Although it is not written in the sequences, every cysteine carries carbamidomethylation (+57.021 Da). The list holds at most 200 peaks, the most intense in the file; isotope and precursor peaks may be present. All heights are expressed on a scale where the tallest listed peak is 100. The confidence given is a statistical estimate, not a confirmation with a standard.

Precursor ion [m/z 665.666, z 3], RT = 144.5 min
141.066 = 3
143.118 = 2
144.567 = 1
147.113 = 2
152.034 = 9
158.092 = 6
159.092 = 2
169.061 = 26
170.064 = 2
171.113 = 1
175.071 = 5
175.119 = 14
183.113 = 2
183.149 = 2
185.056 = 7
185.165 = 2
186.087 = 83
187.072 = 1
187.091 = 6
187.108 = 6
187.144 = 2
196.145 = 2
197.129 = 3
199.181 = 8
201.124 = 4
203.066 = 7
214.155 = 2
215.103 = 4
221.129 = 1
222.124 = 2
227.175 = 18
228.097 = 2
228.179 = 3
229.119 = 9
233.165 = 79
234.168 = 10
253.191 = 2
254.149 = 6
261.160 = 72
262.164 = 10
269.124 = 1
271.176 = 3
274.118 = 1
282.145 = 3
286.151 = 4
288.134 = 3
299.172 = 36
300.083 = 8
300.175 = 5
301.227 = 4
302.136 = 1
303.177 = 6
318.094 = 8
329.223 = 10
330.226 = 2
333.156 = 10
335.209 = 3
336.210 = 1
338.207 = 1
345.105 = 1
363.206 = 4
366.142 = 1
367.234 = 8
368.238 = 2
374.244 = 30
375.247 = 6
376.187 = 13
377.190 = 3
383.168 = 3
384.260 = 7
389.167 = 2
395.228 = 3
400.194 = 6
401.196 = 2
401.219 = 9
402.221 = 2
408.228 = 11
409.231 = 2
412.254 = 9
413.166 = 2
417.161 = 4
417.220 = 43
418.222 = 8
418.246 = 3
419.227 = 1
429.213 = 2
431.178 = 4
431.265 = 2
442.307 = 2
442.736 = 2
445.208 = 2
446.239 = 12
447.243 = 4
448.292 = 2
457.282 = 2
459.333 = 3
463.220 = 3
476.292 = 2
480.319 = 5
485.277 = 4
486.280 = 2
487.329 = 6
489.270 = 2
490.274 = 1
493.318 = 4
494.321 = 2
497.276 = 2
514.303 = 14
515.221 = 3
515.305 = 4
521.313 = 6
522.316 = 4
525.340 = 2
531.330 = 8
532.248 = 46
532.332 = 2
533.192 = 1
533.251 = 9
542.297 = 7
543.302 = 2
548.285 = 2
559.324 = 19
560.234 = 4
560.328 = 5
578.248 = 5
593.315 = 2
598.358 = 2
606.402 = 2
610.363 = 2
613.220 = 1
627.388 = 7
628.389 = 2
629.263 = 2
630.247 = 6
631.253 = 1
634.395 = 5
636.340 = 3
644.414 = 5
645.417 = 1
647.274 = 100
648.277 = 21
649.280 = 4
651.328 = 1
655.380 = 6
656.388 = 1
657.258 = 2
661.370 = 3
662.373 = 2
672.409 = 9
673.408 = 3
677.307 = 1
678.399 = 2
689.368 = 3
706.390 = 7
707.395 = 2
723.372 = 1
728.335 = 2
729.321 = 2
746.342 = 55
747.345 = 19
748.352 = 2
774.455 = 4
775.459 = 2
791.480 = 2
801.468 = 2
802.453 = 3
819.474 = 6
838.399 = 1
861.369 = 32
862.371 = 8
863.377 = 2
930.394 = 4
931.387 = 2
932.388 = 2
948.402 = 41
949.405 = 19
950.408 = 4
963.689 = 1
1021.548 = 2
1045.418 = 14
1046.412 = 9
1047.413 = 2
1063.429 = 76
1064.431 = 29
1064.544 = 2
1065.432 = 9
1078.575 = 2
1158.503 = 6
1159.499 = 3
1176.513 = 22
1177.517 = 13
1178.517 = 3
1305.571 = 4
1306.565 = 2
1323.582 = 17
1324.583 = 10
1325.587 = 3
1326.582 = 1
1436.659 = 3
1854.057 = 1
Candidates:
* GQILFIFIDSDVDDNQR, probability 99%
Monoisotopic mass: 1993.9745 Da | Cleavages seen: 15 of 16 | Stretches of unproven order: G1-Q2
Peak labels: 175.119 is y1; 303.177 is y2; 417.220 is y3; 532.248 is y4; 647.274 is y5; 746.342 is y6; 861.369 is y7; 948.402 is y8; 1063.429 is y9; 1176.513 is y10; 1323.582 is y11; 1436.659 is y12; 186.087 is b2; 299.172 is b3; 412.254 is b4; 559.324 is b5; 672.409 is b6; 819.474 is b7; 286.151 is y2-NH3; 400.194 is y3-NH3; 515.221 is y4-NH3; 629.263 is y5-H2O; 630.247 is y5-NH3; 728.335 is y6-H2O; 729.321 is y6-NH3; 930.394 is y8-H2O; 1045.418 is y9-H2O; 1158.503 is y10-H2O; 1305.571 is y11-H2O; 169.061 is b2-NH3; 282.145 is b3-NH3; 395.228 is b4-NH3; 542.297 is b5-NH3; 655.380 is b6-NH3; 801.468 is b7-H2O; 802.453 is b7-NH3; 158.092 is a2; 271.176 is a3; 384.260 is a4; 531.330 is a5; 644.414 is a6; 791.480 is a7; 175.071 is int DS-CO; 185.056 is int DS-H2O; 187.108 is int DV-CO; 199.181 is int IL-CO; 201.124 is int ID-CO; 203.066 is int DS; 215.103 is int DV; 227.175 is int IL; 229.119 is int ID; 233.165 is int LF-CO; 261.160 is int LF; 300.083 is int DSD-H2O; 302.136 is int SDV; 318.094 is int DSD; 345.105 is int DDN; 374.244 is int ILF; 376.187 is int FID; 408.228 is int FIF; 417.161 is int DSDV; 431.178 is int IDSD; 463.220 is int FIDS; 487.329 is int ILFI; 489.270 is int IFID; 521.313 is int LFIF; 170.064 is b2-NH3 M+1; 187.091 is b2 M+1; 228.179 is int IL M+1; 234.168 is int LF-CO M+1; 262.164 is int LF M+1; 300.175 is b3 M+1; 375.247 is int ILF M+1; 377.190 is int FID M+1; 401.196 is y3-NH3 M+1; 409.231 is int FIF M+1; 418.222 is y3 M+1; 419.227 is y3 M+2; 522.316 is int LFIF M+1; 532.332 is a5 M+1; 533.251 is y4 M+1; 543.302 is b5-NH3 M+1; 560.328 is b5 M+1; 631.253 is y5-NH3 M+1; 645.417 is a6 M+1; 648.277 is y5 M+1; 649.280 is y5 M+2; 656.388 is b6-NH3 M+1; 673.408 is b6 M+1; 747.345 is y6 M+1; 748.352 is y6 M+2; 862.371 is y7 M+1; 863.377 is y7 M+2; 949.405 is y8 M+1; 950.408 is y8 M+2; 1046.412 is y9-H2O M+1; 1047.413 is y9-H2O M+2; 1064.431 is y9 M+1; 1065.432 is y9 M+2; 1159.499 is y10-H2O M+1; 1177.517 is y10 M+1; 1178.517 is y10 M+2; 1306.565 is y11-H2O M+1; 1324.583 is y11 M+1; 1325.587 is y11 M+2; 1326.582 is y11 M+3

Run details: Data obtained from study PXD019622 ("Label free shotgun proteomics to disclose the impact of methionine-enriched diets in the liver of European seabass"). The biological source of the sample is Dicentrarchus labrax. Sample conditions: material: liver; time: 85 days of feeding. Digested with trypsin. Which instrument? Q Exactive.